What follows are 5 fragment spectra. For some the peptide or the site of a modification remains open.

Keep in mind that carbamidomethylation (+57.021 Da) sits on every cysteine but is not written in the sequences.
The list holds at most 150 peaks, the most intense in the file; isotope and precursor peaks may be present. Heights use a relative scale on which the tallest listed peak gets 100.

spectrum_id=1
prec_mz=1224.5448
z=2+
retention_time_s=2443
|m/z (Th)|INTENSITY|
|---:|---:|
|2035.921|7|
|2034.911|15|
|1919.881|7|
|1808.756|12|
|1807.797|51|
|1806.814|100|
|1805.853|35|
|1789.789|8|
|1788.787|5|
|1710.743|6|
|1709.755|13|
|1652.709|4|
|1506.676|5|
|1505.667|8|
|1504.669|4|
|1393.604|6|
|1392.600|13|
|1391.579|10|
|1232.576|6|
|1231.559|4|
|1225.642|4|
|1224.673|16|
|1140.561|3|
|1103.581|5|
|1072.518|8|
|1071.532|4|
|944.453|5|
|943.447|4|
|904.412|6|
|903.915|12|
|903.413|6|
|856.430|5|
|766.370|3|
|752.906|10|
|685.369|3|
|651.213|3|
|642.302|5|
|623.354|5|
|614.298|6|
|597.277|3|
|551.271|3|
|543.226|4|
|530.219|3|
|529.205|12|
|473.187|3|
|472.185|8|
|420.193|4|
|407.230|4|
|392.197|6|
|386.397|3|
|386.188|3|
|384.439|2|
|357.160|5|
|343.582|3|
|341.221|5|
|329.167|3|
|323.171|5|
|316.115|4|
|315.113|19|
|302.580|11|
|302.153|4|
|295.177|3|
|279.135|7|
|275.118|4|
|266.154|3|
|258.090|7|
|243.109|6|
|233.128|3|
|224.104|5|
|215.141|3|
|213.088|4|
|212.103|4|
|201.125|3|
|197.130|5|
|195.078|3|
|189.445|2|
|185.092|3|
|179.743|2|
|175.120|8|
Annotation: no assignments
Proposed sequence: unassigned
Neutral mass: 2447.075 Da

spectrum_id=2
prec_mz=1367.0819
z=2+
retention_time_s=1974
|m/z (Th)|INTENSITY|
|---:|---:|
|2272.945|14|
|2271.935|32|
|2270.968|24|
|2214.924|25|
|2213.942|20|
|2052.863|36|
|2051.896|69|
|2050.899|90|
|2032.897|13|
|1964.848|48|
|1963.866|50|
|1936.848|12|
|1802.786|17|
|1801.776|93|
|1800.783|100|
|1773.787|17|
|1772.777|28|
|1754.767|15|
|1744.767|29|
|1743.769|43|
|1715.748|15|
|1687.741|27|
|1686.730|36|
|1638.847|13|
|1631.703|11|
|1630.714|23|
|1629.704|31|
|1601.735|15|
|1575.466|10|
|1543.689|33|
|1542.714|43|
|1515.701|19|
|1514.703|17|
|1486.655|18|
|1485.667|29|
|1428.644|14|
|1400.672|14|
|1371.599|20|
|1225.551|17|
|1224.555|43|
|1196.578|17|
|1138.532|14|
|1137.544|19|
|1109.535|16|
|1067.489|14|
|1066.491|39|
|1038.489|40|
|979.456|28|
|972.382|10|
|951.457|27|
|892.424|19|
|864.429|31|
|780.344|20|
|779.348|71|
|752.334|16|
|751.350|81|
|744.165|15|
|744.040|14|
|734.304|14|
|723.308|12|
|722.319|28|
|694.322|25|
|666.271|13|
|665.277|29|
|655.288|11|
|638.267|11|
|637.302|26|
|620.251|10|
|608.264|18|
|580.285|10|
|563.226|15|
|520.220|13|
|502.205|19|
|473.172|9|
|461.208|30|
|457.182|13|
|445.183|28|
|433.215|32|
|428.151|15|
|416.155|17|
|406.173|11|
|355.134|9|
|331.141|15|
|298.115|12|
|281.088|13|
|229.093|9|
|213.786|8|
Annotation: 433.215 y5, 580.285 y6, 637.302 y7, 694.322 y8, 751.350 y9, 864.429 y10, 951.457 y11, 1038.489 y12, 1109.535 y13, 1224.555 y14, 1371.599 y15, 1428.644 y16, 1485.667 y17, 1542.714 y18, 1629.704 y19, 1686.730 y20, 1743.769 y21, 1800.783 y22, 1963.866 y23, 2050.899 y24, 2213.942 y25, 2270.968 y26, 229.093 b4, 520.220 b7, 2032.897 y24-H2O, 298.115 b5-H2O, 445.183 b6-H2O, 502.205 b7-H2O, 665.277 b8-H2O, 972.382 b11-H2O, 1225.551 y14 13C, 1630.714 y19 13C, 1631.703 y19 13C2, 1687.741 y20 13C, 1744.767 y21 13C, 1801.776 y22 13C, 1802.786 y22 13C2, 2051.896 y24 13C
Proposed sequence: GGGGSFGYSYGGGSGGGFS[Formyl]ASSLGGGFGGGSR
Confidence in the match: 35%
Also possible: GGGGSFGYSYGGGSGGGFSASS[Formyl]LGGGFGGGSR, 35%; GGGGSFGYSYGGGSGGGFSAS[Formyl]SLGGGFGGGSR, 20%; none of these, 10%
Source protein: Keratin, type I cytoskeletal 9 (KRT9, P35527)
Protein's organism: Homo sapiens
Neutral mass: 2732.149 Da

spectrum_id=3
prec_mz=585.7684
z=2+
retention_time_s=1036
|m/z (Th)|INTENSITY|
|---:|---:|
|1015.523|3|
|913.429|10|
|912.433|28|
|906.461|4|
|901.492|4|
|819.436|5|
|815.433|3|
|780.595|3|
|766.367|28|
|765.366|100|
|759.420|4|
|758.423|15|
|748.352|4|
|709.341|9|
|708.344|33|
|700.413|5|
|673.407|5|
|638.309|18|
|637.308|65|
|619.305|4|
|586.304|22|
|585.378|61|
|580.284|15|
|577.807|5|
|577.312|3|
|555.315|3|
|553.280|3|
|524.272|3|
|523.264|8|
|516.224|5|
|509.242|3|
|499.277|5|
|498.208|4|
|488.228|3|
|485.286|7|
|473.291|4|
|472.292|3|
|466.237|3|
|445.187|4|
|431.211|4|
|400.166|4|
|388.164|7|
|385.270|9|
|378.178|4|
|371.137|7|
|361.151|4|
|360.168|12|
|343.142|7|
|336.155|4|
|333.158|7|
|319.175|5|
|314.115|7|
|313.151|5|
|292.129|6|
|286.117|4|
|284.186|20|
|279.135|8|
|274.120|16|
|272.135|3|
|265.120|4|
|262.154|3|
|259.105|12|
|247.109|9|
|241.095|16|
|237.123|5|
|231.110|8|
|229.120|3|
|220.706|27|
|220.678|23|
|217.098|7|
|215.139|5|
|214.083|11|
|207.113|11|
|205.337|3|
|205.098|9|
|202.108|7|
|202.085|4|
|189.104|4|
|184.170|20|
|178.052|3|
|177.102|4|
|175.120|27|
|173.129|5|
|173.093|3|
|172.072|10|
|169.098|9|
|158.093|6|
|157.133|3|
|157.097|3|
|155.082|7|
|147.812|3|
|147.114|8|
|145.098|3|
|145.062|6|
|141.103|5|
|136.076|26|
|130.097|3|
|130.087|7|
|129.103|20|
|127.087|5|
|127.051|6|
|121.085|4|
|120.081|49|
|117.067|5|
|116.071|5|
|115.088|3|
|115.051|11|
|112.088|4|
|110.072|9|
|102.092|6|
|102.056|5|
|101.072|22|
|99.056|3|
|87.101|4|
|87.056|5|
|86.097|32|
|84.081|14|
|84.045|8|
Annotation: 175.120 y1, 262.154 y2, 319.175 y3, 466.237 y4, 523.264 y5, 580.284 y6, 637.308 y7, 708.344 y8, 765.366 y9, 912.433 y10, 115.051 b2, 172.072 b3, 259.105 b4, 158.093 y1-NH3, 241.095 b4-H2O, 388.164 b5-H2O, 445.187 b6-H2O, 516.224 b7-H2O, 87.056 a2, 231.110 a4, 117.067 int GS-CO, 127.051 int GS-H2O, 145.062 int GS, 177.102 int FG-CO, 205.098 int FG, 274.120 int GSF-H2O, 292.129 int GSF, 333.158 int FGAG, 112.088 immonium R-NH3, 120.081 immonium F, 121.085 immonium F 13C, 638.309 y7 13C, 709.341 y8 13C, 766.367 y9 13C, 913.429 y10 13C
Proposed sequence: GGGSFGAGGGFGSR
Confidence in the match: 99%
Also possible: -
Modifications: none
Explained intensity: 46%
Source protein: Keratin, type II cytoskeletal 1 (KRT1, P04264)
Protein's organism: Homo sapiens
Neutral mass: 1169.522 Da
Order not shown by the fragments: none

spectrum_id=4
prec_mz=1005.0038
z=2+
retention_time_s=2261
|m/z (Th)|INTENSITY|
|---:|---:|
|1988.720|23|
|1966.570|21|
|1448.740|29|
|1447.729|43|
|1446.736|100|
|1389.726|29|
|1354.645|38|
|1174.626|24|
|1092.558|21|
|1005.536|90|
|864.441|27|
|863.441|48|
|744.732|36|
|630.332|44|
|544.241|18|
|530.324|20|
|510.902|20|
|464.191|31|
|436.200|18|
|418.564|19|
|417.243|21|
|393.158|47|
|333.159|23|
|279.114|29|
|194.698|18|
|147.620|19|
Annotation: 417.243 y3, 530.324 y4, 1174.626 y11, 1389.726 y14, 1446.736 y15, 279.114 b2, 393.158 b3, 464.191 b4, 436.200 a4, 1447.729 y15 13C, 1448.740 y15 13C2
Proposed sequence: MFNAVGGGTGSGLGCLLLER
Confidence in the match: 90%
Also possible: -
Modifications: only the fixed ones
Explained intensity: 46%
Source protein: Tubulin alpha chain (P10873)
Protein's organism: Toxoplasma gondii
Neutral mass: 2007.993 Da
Order not shown by the fragments: M1-F2, G7-T9, G10-L16, L18-R20

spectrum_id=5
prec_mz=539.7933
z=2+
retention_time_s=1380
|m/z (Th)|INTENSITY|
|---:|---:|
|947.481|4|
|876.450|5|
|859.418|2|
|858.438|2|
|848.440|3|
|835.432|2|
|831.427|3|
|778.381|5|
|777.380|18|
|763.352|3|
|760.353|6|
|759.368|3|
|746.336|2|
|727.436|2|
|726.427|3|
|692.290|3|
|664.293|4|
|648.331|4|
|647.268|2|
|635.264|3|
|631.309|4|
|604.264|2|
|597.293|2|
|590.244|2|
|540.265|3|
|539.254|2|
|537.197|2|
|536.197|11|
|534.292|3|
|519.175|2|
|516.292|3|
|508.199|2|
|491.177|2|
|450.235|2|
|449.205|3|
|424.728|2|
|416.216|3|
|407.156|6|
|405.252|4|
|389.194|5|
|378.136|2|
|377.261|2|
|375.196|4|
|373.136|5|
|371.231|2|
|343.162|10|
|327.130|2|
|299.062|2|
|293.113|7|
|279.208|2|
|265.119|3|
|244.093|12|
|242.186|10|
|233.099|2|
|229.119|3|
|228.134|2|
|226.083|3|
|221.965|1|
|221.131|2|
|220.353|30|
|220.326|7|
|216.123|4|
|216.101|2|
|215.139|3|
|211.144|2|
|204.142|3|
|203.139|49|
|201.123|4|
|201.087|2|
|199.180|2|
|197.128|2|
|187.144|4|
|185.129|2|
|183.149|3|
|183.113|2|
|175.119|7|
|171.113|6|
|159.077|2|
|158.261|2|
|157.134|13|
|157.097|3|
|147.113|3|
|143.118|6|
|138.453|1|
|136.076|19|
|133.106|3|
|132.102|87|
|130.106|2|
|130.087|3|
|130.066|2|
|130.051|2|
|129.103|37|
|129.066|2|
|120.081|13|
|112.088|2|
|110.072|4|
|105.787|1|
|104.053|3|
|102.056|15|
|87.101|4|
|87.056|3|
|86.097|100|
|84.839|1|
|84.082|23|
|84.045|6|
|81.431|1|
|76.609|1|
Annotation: 132.102 y1, 203.139 y2, 242.186 b2, 405.252 b3, 534.292 b4, 648.331 b5, 777.380 b6, 389.194 b6++, 876.450 b7, 947.481 b8, 185.129 y2-H2O, 631.309 b5-NH3, 759.368 b6-H2O, 760.353 b6-NH3, 858.438 b7-H2O, 859.418 b7-NH3, 377.261 a3, 143.118 int VA-CO, 171.113 int VA, 201.123 int EV-CO, 226.083 int EN-H2O, 229.119 int EV, 244.093 int EN, 265.119 int YE-CO, 293.113 int YE, 343.162 int NEV, 373.136 int ENE, 407.156 int YEN, 536.197 int YENE, 84.045 immonium E-H2O, 84.082 immonium K-NH3, 86.097 immonium L/I, 87.056 immonium N, 102.056 immonium E, 136.076 immonium Y, 87.101 immonium L/I 13C, 133.106 y1 13C, 204.142 y2 13C, 537.197 int YENE 13C, 778.381 b6 13C
Proposed sequence: LKYENEVAL
Confidence in the match: 99%
Also possible: -
Modifications: none
Explained intensity: 65%
Source protein: Keratin, type I cytoskeletal 10 (KRT10, P13645)
Protein's organism: Homo sapiens
Neutral mass: 1077.572 Da
Order not shown by the fragments: L1-K2

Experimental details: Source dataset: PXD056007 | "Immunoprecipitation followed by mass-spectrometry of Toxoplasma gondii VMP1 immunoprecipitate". Sample origin: Toxoplasma gondii RH. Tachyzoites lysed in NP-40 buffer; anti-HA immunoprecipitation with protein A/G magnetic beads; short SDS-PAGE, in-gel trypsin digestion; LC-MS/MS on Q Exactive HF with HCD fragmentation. Sample conditions: strain: RH TIR1; material: tachyzoites grown in human foreskin fibroblasts; genotype: VMP1 auxin-inducible degron, HA-tagged; treatment: no auxin (IAA); time: 48 h post-infection; extract: anti-HA immunoprecipitate. Protease: trypsin. The fragmentation method was HCD, and the measurements were made on Q Exactive HF.